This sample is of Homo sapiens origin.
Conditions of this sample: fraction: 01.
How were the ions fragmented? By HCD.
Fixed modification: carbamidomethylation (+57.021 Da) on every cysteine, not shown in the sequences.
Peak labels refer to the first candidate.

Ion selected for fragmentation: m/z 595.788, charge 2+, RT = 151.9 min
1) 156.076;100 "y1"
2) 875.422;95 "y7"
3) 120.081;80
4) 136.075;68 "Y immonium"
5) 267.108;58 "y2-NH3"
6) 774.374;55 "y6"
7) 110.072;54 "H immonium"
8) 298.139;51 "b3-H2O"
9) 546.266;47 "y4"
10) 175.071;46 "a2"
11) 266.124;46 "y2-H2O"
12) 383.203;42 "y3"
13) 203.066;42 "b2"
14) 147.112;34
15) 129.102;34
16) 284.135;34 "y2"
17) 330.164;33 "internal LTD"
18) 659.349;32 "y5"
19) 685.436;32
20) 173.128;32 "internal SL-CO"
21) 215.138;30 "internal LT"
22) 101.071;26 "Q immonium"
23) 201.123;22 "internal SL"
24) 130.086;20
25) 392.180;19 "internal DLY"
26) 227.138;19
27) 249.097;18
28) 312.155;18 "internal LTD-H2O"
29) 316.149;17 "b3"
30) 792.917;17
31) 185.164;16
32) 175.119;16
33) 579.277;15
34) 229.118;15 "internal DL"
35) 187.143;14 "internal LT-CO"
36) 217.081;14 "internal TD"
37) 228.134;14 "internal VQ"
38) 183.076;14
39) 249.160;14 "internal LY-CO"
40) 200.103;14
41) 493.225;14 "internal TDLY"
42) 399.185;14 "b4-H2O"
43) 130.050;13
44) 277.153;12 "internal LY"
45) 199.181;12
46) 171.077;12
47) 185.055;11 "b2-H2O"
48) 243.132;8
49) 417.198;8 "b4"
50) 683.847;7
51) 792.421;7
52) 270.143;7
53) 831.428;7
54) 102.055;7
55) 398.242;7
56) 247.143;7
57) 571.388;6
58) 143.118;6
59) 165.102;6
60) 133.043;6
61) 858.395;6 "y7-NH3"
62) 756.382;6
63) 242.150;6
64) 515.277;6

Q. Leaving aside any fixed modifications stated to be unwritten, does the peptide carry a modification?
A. No, nothing to report.

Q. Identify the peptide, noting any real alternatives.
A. DSLTDLYVQH
Confidence in the match: 0.99
Competing matches: -

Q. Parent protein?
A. Ashwin (C2orf49, Q9BVC5), residues 47 to 56.